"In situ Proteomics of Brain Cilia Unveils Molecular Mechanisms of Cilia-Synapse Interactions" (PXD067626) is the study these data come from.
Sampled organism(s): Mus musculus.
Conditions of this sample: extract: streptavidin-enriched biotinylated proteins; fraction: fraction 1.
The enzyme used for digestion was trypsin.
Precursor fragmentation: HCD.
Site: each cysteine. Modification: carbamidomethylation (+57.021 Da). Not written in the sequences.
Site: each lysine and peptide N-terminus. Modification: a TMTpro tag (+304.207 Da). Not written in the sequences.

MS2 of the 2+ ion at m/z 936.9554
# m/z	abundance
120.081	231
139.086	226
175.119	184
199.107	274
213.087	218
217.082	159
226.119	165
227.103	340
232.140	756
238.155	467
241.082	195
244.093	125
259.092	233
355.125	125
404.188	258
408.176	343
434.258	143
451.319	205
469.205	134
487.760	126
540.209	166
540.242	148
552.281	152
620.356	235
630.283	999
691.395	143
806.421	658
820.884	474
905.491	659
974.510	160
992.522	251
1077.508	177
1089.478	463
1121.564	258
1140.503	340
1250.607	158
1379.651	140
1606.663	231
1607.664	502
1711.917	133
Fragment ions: 120.081 [immonium F], 434.258 [b1], 620.356 [b3], 691.395 [b4], 806.421 [b5], 905.491 [b6], 974.510 [b7-H2O], 992.522 [b7], 1121.564 [b8], 1250.607 [b9], 1379.651 [b10]
Peptide call: EVSADVSEEENFLT
Confidence: very high, 99%
Also possible: none
Modifications: only the fixed ones | Elemental formula: C74[13C]7H126N16[15N]2O32 | Calculated monoisotopic mass: 1871.8961 Da | Mass error: +0.1 ppm | Cleavages seen: 9 of 13 | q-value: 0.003 | Taxon: Mus musculus | Specificity: one end was not made by the enzyme